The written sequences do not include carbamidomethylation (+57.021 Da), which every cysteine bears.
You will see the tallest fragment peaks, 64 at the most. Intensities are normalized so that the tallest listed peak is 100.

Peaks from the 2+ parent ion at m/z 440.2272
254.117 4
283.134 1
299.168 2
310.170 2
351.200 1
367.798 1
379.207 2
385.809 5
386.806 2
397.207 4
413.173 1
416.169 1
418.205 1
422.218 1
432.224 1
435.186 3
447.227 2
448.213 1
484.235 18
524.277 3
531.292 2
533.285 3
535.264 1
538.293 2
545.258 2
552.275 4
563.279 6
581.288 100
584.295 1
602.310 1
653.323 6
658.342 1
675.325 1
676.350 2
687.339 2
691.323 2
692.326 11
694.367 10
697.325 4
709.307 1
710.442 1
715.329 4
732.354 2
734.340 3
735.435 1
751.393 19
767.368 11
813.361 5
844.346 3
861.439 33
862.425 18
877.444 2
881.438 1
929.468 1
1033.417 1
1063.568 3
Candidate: QGIPSSYK
Confidence: 99%
PTMs: none
Formula: C39H62N10O13
Precursor mass error: -11.3 ppm
Intensity explained: 53%
Protein: Uncharacterized protein (PDIGIT_LOCUS628, A0A9W4XGE9)
Neutral mass: 878.440 Da
Explained peaks: b3 (299.168), y2 (310.170), y3 (397.207), int(PSSY) (435.186), y4 (484.235), b6-18 (552.275), y5-18 (563.279), y5 (581.288), y6-18 (676.350), y6 (694.367), b7-18 (715.329), y7 (751.393)

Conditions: The sample was taken from Periconia digitata. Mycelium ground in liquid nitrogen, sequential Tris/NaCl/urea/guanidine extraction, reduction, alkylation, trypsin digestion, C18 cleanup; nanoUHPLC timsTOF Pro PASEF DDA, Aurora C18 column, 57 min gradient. Sample details: strain: Y3 (CNCM I-4278); material: mycelium. The proteins were cleaved with trypsin. Measurements were performed with timsTOF Pro as the instrument.